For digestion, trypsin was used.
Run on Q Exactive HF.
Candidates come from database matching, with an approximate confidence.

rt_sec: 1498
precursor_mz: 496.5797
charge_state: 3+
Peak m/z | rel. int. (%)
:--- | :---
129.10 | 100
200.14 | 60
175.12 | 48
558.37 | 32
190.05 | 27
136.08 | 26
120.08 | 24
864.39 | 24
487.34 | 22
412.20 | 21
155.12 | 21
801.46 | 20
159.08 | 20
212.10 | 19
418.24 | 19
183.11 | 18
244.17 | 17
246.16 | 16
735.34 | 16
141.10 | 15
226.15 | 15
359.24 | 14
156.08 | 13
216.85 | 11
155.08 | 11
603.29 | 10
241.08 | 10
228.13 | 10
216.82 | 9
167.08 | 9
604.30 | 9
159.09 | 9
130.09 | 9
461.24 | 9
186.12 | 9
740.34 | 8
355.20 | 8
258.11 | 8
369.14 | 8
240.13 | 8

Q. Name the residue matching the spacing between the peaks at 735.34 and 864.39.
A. That is a gap of 129.05, so it matches glutamate (E) (residue mass 129.04).

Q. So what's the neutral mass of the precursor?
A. With 1.00728 as the proton mass, (m/z − 1.00728) × 3 = 1486.717 Da.

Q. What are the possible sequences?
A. NLPNGKEMADKDR 99%

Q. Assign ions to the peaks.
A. 175.12 y(1); 200.14 a(2); 228.13 b(2); 418.24 y(3); 604.30 y(5); 735.34 y(6); 864.39 y(7)